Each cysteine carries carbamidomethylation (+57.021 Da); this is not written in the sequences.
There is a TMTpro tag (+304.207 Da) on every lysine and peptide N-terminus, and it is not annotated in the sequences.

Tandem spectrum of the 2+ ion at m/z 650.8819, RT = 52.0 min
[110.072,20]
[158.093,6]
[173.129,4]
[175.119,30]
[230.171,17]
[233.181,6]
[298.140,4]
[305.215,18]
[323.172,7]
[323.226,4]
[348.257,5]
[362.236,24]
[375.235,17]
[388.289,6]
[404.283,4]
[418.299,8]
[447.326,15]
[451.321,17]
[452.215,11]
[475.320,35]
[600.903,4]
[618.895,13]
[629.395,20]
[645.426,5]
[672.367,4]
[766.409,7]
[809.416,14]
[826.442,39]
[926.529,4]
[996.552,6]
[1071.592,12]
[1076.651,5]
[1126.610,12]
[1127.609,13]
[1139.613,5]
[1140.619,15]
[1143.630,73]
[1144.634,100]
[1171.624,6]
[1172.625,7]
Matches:
  GLPGPAESLR (99%)
Elemental formula: C51[13C]7H98N14[15N]2O17
Error: +1.6 ppm
Bond coverage: 5 of 9
Species: Homo sapiens
Order not shown by the fragments: P3-G4, P5-E7, S8-L9
Fragment ions:
826.442	y8
475.320	b2
175.119	y1
362.236	b1
629.395	b4
305.215	whole tag
375.235	y3
447.326	a2
809.416	y8-NH3
452.215	internal PGPAE
323.172	internal PGPA
158.093	y1-NH3
672.367	y6
926.529	b7
298.140	internal PAE

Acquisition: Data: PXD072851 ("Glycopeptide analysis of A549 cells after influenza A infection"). The sample: organism: Homo sapiens; influenza A virus; strain: A549; material: cells; fraction: F14. Enzymatic digestion was performed using trypsin. Acquired with HCD fragmentation.